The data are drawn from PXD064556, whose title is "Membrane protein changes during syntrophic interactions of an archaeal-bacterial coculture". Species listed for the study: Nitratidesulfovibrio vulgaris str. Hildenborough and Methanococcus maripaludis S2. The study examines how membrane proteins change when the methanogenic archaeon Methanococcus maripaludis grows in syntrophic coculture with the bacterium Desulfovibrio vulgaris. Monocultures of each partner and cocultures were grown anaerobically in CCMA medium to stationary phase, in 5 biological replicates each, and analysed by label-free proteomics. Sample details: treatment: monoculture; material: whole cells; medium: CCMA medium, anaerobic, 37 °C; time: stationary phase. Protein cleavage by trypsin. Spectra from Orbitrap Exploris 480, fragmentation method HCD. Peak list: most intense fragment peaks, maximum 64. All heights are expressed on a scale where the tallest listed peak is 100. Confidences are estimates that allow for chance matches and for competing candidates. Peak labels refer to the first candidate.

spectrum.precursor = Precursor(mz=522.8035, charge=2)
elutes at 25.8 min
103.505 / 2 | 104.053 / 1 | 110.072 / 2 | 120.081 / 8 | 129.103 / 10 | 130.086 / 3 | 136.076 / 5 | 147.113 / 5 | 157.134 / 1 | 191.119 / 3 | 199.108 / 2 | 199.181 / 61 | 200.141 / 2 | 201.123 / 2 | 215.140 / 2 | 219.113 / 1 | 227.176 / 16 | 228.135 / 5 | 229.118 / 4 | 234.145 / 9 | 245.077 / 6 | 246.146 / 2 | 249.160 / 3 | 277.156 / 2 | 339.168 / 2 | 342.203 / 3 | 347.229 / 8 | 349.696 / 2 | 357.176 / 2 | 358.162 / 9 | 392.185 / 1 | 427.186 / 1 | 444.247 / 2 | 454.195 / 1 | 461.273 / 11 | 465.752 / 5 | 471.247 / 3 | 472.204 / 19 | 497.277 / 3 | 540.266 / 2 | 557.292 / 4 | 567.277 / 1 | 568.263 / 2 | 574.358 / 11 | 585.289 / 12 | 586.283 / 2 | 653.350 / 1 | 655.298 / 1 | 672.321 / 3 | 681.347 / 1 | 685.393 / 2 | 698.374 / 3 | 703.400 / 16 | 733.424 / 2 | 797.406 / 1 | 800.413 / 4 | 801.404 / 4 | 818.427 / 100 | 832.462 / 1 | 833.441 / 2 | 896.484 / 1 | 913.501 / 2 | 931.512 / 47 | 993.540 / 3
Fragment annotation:
m/z 147.113: y1
m/z 234.145: y2
m/z 347.229: y3
m/z 461.273: y4
m/z 574.358: y5
m/z 703.400: y6
m/z 818.427: y7
m/z 931.512: y8
m/z 227.176: b2
m/z 342.203: b3
m/z 471.247: b4
m/z 698.374: b6
m/z 129.103: y1-H2O
m/z 130.086: y1-NH3
m/z 444.247: y4-NH3
m/z 685.393: y6-H2O
m/z 800.413: y7-H2O
m/z 801.404: y7-NH3
m/z 913.501: y8-H2O
m/z 681.347: b6-NH3
m/z 199.181: a2
m/z 200.141: internal-LN-CO
m/z 201.123: internal-IS
m/z 228.135: internal-LN
m/z 229.118: internal-LD
m/z 245.077: internal-DE
m/z 339.168: internal-ELN-H2O
m/z 357.176: internal-ELN
m/z 358.162: internal-LDE
m/z 472.204: internal-DELN
Top candidate: ILDELNISK - 99%
PTMs: none
Calculated mass: 1043.5863 Da
Explained intensity: 81%
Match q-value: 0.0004
From protein: UDP-N-acetylglucosamine 2-epimerase homolog (MMP0357, Q6M0B4)
Protein positions: 187-195
Taxon: Methanococcus maripaludis
Observed mass: 1043.592 Da